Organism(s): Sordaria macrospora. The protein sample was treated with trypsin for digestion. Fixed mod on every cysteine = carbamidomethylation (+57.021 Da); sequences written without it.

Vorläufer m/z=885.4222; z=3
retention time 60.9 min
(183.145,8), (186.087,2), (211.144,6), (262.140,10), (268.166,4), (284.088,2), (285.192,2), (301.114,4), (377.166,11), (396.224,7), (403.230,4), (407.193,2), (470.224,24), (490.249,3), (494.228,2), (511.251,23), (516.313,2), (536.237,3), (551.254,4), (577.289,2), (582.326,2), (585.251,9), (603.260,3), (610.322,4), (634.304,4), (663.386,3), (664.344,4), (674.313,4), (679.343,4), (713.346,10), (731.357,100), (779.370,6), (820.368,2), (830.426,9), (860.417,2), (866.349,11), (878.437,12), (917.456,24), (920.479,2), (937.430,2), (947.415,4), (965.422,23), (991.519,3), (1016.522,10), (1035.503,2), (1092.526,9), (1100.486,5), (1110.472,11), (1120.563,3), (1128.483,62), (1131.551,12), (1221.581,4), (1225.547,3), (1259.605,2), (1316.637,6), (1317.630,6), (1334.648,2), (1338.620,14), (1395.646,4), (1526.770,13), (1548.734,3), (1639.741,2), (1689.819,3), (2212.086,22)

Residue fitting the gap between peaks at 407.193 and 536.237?
Between the peaks lies a gap of 129.044, matching glutamate (E), for which the residue mass is 129.043.

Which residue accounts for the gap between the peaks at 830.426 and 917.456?
The separation is 87.030, consistent with serine (S) at residue mass 87.032.

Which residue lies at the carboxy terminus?
Lysine, written K.

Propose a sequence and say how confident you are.
KDYEGTGDVYPLGQDVSVPGSLN[+0.9840]DK (firm, 99%)

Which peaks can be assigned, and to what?
186.087 [internal GQ], 211.144 [internal PL], 262.140 [y2], 268.166 [internal PLG], 301.114 [internal GQD], 377.166 [y3], 396.224 [internal PLGQ], 407.193 [b3], 470.224 [internal PGSLN[+0.9840]], 490.249 [y4], 511.251 [internal PLGQD], 536.237 [b4], 585.251 [internal PGSLN[+0.9840]D], 610.322 [internal PLGQDV], 634.304 [y6], 713.346 [y7-18], 731.357 [y7], 830.426 [y8], 866.349 [b8], 917.456 [y9], 937.430 [a9], 947.415 [b9-18], 965.422 [b9], 1016.522 [y10], 1100.486 [a10], 1110.472 [b10-18], 1128.483 [b10], 1131.551 [y11], 1225.547 [b11], 1259.605 [y12], 1316.637 [y13], 1317.630 [y13 isotope], 1338.620 [b12], 1395.646 [b13], 1526.770 [y15], 1689.819 [y16]